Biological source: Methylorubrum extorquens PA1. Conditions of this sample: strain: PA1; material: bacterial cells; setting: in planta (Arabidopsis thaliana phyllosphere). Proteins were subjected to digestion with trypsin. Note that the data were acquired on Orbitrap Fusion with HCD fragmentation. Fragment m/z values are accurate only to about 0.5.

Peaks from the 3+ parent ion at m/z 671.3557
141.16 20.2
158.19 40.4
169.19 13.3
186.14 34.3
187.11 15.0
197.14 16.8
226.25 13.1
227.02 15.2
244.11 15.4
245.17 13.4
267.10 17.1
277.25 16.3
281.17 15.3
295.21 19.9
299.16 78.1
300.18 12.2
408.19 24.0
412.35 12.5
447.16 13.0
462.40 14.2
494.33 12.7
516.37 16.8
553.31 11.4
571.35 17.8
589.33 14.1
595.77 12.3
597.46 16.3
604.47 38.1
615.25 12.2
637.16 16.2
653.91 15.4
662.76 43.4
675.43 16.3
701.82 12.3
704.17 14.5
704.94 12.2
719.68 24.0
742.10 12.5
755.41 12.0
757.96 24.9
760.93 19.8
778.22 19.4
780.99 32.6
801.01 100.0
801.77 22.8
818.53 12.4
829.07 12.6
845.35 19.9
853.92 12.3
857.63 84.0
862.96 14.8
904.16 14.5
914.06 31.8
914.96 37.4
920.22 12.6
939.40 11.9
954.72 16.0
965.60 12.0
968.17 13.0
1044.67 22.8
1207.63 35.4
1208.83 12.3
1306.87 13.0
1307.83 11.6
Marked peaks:
244.11: y2+
516.37: y5+
615.25: y6+
1044.67: y10+
1207.63: y11+
604.47: y11++
1306.87: y12+
653.91: y12++
719.68: y13++
801.01: y14++
857.63: y15++
914.06: y16++
186.14: b2+
299.16: b3+
412.35: b4+
226.25: y2-H2O+
597.46: y6-H2O+
169.19: b2-NH3+
281.17: b3-H2O+
158.19: a2+
1307.83: y12+ isotope
Best hit: NALIYMVYSDKVVQGSPK
P(correct): 99%
Modified residues: none | Elemental formula: C91H146N22O27S | Calculated monoisotopic mass: 2011.0448 Da | Error: +0.2 ppm | Share of listed intensity explained: 47% | Bonds covered: 10 of 17 | Neutral mass: 2011.045 Da | Order not shown by the fragments: N1-A2, S9-V12, Q14-S16, P17-K18